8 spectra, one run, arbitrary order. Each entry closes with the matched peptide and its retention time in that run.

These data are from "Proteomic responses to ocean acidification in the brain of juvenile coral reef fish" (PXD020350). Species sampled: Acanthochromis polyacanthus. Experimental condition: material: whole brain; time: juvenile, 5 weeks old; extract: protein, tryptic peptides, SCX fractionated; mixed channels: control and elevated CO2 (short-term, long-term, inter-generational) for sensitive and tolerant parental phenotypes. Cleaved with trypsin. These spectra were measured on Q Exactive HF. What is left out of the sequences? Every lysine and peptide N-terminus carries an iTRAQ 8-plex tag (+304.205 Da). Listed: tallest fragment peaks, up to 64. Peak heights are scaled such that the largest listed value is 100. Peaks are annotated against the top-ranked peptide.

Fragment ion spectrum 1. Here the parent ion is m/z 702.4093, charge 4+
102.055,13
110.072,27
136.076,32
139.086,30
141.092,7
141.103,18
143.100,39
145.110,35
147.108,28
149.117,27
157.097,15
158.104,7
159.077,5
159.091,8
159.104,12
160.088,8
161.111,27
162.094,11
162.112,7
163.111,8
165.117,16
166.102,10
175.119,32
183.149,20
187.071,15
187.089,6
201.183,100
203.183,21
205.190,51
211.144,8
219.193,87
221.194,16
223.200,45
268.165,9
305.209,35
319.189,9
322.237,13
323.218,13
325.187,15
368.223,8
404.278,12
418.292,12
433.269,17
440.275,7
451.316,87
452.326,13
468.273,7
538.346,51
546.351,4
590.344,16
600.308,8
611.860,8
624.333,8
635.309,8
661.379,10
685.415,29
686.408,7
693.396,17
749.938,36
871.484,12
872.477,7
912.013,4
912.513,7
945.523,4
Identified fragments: 451.316 = y1 +K, 538.346 = y2 +S, 685.415 = y3 +F, 871.484 = y5 +GE, 433.269 = b1 +Q, 546.351 = b2 +L, 661.379 = b3 +D, 611.860 = b5^2 +KE, 693.396 = b6^2 +Y, 749.938 = b7^2 +L, 912.013 = b11^2, 268.165 = int(PIG), 325.187 = int(PIGG), 102.055 = E immonium, 136.076 = Y immonium, 305.209 = intact tag, 912.513 = b11^2 iso1
Best candidate: QLDKEYLPIGGLGEFSK [secure, 99%]
Eluted at 31.4 min

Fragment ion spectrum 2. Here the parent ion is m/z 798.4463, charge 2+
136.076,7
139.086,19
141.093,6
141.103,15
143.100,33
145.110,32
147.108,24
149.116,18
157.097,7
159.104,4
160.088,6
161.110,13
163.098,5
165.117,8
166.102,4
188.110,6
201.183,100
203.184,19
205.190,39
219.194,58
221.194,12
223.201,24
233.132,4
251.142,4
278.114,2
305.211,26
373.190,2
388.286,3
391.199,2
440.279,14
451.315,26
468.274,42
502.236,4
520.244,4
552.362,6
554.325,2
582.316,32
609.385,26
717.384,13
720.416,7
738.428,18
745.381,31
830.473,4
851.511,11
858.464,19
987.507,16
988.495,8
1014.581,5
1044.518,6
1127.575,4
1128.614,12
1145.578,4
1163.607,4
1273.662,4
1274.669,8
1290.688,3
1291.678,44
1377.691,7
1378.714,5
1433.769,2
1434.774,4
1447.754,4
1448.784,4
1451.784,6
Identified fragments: 451.315 = y1 +K, 552.362 = y2 +T, 609.385 = y3 +G, 738.428 = y4 +E, 851.511 = y5 +I, 1014.581 = y6 +Y, 1128.614 = y7 +N, 468.274 = b1 +Y, 582.316 = b2 +N, 745.381 = b3 +Y, 858.464 = b4 +I, 987.507 = b5 +E, 1044.518 = b6 +G, 1145.578 = b7 +T, 720.416 = y4-18, 1127.575 = b7-18, 440.279 = a1, 554.325 = a2, 717.384 = a3, 830.473 = a4, 391.199 = int(NYI), 136.076 = Y immonium, 305.211 = intact tag
Best candidate: YNYIEGTK [secure, 99%]
Eluted at 19.8 min

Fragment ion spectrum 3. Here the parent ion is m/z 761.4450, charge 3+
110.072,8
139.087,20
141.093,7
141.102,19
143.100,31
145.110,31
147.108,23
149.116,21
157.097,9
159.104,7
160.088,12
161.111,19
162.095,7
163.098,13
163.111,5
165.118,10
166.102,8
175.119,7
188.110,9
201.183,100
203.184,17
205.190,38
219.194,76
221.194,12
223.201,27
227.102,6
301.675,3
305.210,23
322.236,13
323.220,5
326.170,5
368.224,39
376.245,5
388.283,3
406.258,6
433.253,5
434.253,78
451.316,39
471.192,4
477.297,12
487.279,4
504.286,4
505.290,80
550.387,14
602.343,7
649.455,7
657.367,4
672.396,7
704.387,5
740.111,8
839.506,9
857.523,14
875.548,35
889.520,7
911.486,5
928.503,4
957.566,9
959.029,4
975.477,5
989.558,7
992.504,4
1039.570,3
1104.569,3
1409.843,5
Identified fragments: 451.316 = y1 +K, 550.387 = y2 +V, 649.455 = y3 +V, 875.548 = y5 +PE, 889.520 = y10^2, 434.253 = b1 +E, 505.290 = b2 +A, 602.343 = b3 +P, 975.477 = b6 +PM[Oxidation]E, 704.387 = b7^2 +K, 857.523 = y5-18, 487.279 = b2-18, 406.258 = a1, 477.297 = a2, 740.111 = precursor-64^3, 326.170 = int(PEV), 471.192 = int(PPM[Oxidation]E), 305.210 = intact tag
Best candidate: EAPPM[Oxidation]EKPEVVK [secure, 99%]
Eluted at 16.1 min

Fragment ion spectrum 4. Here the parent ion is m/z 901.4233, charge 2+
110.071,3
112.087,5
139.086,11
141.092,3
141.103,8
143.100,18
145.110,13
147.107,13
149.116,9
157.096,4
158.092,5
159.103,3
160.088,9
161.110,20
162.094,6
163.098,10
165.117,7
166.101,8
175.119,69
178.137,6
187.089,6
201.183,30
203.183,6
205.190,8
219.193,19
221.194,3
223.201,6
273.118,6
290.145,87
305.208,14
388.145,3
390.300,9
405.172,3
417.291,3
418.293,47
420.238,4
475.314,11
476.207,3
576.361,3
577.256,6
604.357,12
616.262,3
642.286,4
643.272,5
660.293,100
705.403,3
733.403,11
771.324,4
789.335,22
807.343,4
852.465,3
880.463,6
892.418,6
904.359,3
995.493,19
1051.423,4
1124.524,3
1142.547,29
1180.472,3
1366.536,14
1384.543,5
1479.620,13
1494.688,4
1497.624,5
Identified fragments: 175.119 = y1 +R, 290.145 = y2 +D, 405.172 = y3 +D, 476.207 = y4 +A, 577.256 = y5 +T, 807.343 = y7 +ET, 1384.543 = y12, 418.293 = b1 +L, 475.314 = b2 +G, 604.357 = b3 +E, 733.403 = b4 +E, 880.463 = b5 +F, 995.493 = b6 +D, 1124.524 = b7 +E, 158.092 = y1-17, 273.118 = y2-17, 388.145 = y3-17, 660.293 = y6-18, 789.335 = y7-18, 904.359 = y8-18, 1051.423 = y9-18, 1180.472 = y10-18, 1366.536 = y12-18, 1494.688 = b11-18, 390.300 = a1, 576.361 = a3, 705.403 = a4, 892.418 = precursor-18^2, 112.087 = R-17 immonium, 305.208 = intact tag
Best candidate: LGEEFDETTADDR [secure, 99%]
Eluted at 18.2 min

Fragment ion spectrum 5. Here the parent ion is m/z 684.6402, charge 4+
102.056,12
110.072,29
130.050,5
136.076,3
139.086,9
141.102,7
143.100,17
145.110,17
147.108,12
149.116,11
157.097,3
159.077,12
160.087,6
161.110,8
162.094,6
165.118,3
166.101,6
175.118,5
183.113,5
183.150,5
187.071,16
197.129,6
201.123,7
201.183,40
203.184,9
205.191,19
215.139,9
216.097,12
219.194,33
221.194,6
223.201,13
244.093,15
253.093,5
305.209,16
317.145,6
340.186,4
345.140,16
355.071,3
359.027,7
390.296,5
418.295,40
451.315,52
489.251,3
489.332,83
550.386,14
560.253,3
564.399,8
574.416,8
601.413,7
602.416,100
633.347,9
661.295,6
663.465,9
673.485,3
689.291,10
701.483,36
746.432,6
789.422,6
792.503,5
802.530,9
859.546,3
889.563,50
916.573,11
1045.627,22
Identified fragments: 451.315 = y1 +K, 550.386 = y2 +V, 663.465 = y3 +L, 792.503 = y4 +E, 889.563 = y5 +P, 789.422 = y11^2, 418.295 = b1 +L, 489.332 = b2 +A, 602.416 = b3 +L, 701.483 = b4 +V, 802.530 = b5 +T, 859.546 = b6 +G, 916.573 = b7 +G, 390.296 = a1, 574.416 = a3, 673.485 = a4, 159.077 = int(TG), 183.113 = int(VT-18), 187.071 = int(GE), 197.129 = int(IT-18), 201.123 = int(VT), 215.139 = int(IT), 216.097 = int(TGG), 244.093 = int(GGE), 253.093 = int(DH), 340.186 = int(PEL), 345.140 = int(TGGE), 102.056 = E immonium, 110.072 = H immonium, 305.209 = intact tag
Best candidate: LALVTGGEITSTFDHPELVK [secure, 99%]
Eluted at 35.9 min

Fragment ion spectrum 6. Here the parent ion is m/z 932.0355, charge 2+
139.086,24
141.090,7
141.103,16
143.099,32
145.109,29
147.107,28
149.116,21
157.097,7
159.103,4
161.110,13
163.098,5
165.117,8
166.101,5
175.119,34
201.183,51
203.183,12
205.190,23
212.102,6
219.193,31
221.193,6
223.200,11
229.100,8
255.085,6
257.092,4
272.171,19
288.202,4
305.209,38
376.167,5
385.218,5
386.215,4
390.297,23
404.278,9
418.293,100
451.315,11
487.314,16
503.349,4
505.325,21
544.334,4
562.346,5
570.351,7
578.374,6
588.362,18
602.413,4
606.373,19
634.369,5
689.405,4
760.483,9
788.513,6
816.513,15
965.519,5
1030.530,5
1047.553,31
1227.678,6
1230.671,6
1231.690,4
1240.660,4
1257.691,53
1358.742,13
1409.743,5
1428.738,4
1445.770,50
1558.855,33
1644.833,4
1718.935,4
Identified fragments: 175.119 = y1 +R, 288.202 = y2 +L, 1047.553 = y9, 1257.691 = y11 +PL, 1358.742 = y12 +T, 1445.770 = y13 +S, 418.293 = b1 +I, 505.325 = b2 +S, 606.373 = b3 +T, 816.513 = b5 +PL, 385.218 = y3-17, 1030.530 = y9-17, 1240.660 = y11-17, 1428.738 = y13-17, 487.314 = b2-18, 588.362 = b3-18, 1558.855 = b12-17, 390.297 = a1, 578.374 = a3, 788.513 = a5, 212.102 = int(PN), 305.209 = intact tag
Best candidate: ISTPLPNFSSLNLR [secure, 99%]
Eluted at 34.7 min

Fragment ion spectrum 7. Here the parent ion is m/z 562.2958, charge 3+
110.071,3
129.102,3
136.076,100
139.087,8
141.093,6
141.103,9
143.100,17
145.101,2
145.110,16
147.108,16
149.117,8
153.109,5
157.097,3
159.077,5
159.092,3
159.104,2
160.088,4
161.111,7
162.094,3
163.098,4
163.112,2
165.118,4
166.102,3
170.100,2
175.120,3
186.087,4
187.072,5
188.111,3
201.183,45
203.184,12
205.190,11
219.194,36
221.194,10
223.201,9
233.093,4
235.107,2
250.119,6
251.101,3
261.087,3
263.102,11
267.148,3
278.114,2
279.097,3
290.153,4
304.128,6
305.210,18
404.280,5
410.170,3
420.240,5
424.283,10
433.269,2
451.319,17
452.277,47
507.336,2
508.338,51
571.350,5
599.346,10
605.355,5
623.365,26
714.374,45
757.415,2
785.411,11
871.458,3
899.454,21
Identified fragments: 451.319 = y1 +K, 508.338 = y2 +G, 623.365 = y3 +D, 452.277 = b1 +F, 599.346 = b2 +F, 714.374 = b3 +D, 785.411 = b4 +A, 899.454 = b5 +N, 605.355 = y3-18, 424.283 = a1, 571.350 = a2, 757.415 = a4, 871.458 = a5, 159.077 = int(DA-28), 186.087 = int(AN), 187.072 = int(DA), 235.107 = int(FD-28), 250.119 = int(NY-28), 251.101 = int(YD-28), 263.102 = int(FD), 278.114 = int(NY), 279.097 = int(YD), 136.076 = Y immonium, 305.210 = intact tag
Best candidate: FFDANYDGK [secure, 99%]
Eluted at 26.0 min

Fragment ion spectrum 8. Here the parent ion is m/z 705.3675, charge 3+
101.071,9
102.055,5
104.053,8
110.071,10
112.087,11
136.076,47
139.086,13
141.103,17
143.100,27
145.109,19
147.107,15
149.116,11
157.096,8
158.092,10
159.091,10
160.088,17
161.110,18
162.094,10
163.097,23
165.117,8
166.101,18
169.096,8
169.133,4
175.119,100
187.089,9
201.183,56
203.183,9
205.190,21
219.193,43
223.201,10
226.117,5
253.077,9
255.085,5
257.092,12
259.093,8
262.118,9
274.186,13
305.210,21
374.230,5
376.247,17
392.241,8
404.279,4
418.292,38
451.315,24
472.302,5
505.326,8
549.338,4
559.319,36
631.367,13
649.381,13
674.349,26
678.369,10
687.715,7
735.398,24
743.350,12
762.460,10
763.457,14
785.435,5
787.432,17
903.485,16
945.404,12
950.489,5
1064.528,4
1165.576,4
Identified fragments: 175.119 = y1 +R, 559.319 = y5, 674.349 = y6 +D, 787.432 = y7 +L, 950.489 = y8 +Y, 1064.528 = y9 +N, 418.292 = b1 +I, 549.338 = b2 +M, 678.369 = b3 +E, 735.398 = b4 +G, 903.485 = b6 +PA, 158.092 = y1-17, 226.117 = int(GPA), 102.055 = E immonium, 104.053 = M immonium, 112.087 = R-17 immonium, 136.076 = Y immonium, 305.210 = intact tag
Best candidate: IMEGPAFNYLDSPVTR [secure, 99%]
Eluted at 35.5 min